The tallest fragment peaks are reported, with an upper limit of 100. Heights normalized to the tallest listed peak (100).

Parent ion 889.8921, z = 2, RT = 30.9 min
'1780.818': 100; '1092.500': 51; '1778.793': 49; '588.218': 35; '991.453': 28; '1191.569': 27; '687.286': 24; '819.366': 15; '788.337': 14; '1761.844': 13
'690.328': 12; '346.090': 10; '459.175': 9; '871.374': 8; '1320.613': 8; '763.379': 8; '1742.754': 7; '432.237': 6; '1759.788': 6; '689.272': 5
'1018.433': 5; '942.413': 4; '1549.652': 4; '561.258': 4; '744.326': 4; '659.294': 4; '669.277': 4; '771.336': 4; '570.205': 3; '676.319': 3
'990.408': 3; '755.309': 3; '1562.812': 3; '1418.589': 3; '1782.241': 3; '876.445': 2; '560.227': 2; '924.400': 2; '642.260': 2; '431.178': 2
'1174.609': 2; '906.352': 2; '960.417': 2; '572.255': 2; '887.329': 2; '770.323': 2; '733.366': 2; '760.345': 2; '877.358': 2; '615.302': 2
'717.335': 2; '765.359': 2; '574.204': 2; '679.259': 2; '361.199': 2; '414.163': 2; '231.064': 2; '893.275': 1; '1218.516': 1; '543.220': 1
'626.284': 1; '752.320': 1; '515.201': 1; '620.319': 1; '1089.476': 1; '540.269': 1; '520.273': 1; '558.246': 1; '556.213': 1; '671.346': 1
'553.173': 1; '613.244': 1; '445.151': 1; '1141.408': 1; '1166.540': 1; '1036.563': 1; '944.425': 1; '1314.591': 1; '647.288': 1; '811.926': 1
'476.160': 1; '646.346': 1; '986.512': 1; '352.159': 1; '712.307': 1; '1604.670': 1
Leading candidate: DDDLEVTTAEEEAWR (prob. 0.99)
Mods: none
Theoretical neutral mass: 1777.7643 Da
Backbone bonds with an ion: 12 of 14
Measured neutral mass: 1777.770 Da
Order not fixed by the main ion series: T8-A9
Matched peaks: 1092.500 [y9+]; 588.218 [b5+]; 991.453 [y8+]; 1191.569 [y10+]; 687.286 [b6+]; 819.366 [y6+]; 788.337 [b7+]; 690.328 [y5+]; 346.090 [b3+]; 459.175 [b4+]; 871.374 [b8-H2O+]; 1320.613 [y11+]; 432.237 [y3+]; 942.413 [b9-H2O+]; 659.294 [a6+]; 669.277 [b6-H2O+]; 570.205 [b5-H2O+]; 1418.589 [b13+]; 560.227 [a5+]; 431.178 [a4+]; 960.417 [b9+]; 770.323 [b7-H2O+]; 760.345 [a7+]; 361.199 [y2+]; 231.064 [b2+]; 1218.516 [b11+]; 1604.670 [b14+]

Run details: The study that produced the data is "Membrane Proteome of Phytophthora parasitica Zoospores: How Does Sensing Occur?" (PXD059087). The origin of the sample is Phytophthora nicotianae. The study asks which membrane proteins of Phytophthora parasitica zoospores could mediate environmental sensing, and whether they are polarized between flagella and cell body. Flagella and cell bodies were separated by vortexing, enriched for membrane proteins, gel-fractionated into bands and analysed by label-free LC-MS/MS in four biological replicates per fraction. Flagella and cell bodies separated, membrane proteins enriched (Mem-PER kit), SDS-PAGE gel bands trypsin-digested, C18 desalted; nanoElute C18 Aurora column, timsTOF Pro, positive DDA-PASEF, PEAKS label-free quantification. Recorded for this sample: material: zoospore flagella membrane fraction; time: zoospore stage; medium: V8 liquid medium, then 2% water agar for 7 days, zoospores released in water; extract: membrane-enriched (Mem-PER), SDS-PAGE gel band in-gel tryptic digest. Proteolytic enzyme: trypsin. Spectra from timsTOF Pro.